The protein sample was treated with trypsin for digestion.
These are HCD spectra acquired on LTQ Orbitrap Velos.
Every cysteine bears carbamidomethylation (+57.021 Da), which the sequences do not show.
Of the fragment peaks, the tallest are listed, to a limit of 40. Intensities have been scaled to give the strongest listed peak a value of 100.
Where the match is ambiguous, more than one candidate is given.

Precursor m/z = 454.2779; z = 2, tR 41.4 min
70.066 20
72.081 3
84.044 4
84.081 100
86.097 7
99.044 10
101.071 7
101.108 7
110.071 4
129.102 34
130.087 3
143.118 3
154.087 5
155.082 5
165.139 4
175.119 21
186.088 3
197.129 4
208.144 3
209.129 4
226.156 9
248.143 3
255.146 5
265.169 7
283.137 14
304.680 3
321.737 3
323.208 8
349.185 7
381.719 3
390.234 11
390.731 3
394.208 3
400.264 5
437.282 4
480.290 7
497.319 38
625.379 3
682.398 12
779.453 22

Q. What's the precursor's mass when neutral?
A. It is 906.541 Da, since (m/z − 1.00728) × 2 gives that value.

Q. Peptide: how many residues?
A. Residues: 8.

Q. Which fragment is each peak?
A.
y1 +R: 175.119
y3 +PK: 400.264
y4 +P: 497.319
y5 +Q: 625.379
y6 +G: 682.398
y7 +P: 779.453
y7²⁺: 390.234
b2 +KP: 226.156
y4-NH3: 480.290
y5-NH3²⁺: 304.680
y7-NH3²⁺: 381.719
b2-H2O: 208.144
b2-NH3: 209.129
b3-H2O: 265.169
b4-NH3: 394.208
a1: 101.108
PG internal: 155.082
GQ internal: 186.088
PPK internal: 323.208
imm. P: 70.066
imm. Q-NH3: 84.044
imm. K-NH3: 84.081
imm. Q: 101.071

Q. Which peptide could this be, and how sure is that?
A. KPGQPPKR
Est. probability: 99%
Other candidates: none

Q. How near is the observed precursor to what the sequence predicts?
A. That is an error of +1.4 ppm, since the calculated m/z is 454.2772.